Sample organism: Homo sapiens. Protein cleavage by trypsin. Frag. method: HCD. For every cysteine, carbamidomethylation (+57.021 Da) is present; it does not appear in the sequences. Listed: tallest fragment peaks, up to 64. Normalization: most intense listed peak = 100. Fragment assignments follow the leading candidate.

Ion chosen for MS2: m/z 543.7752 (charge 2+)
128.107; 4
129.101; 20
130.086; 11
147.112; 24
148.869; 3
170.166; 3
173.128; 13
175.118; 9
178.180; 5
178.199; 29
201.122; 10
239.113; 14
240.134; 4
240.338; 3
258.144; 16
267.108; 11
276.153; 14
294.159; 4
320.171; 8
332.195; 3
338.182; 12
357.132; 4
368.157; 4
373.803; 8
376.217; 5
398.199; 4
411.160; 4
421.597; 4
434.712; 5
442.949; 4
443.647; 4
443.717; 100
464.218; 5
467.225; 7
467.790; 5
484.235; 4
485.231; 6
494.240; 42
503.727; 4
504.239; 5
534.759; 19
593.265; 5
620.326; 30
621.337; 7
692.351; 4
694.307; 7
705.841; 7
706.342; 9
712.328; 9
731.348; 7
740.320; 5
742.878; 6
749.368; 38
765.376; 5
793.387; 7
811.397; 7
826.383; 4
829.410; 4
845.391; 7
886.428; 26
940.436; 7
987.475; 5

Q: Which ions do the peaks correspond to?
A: y_1 +K at 147.112, y_2 +E at 276.153, y_6 at 620.326, y_7 +E at 749.368, y_8 +H at 886.428, y_8++ at 443.717, y_9 +T at 987.475, y_9++ at 494.240, b_2 +VT at 201.122, b_3 +H at 338.182, b_4 +E at 467.225, b_7 +GST at 712.328, b_8 +V at 811.397, b_9 +E at 940.436, y_1-H2O at 129.101, y_1-NH3 at 130.086, y_2-H2O at 258.144, y_8-H2O++ at 434.712, y_9-H2O++ at 485.231, b_3-H2O at 320.171, b_6-H2O at 593.265, b_8-H2O at 793.387, a_2 at 173.128, int TH at 239.113, int HE at 267.108, int THE at 368.157, int HEGS at 411.160

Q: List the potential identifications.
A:
- VTHEGSTVEK [firm]

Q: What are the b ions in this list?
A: b2, b3, b4, b7, b8 and b9.

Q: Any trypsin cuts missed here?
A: Missed cleavages: none.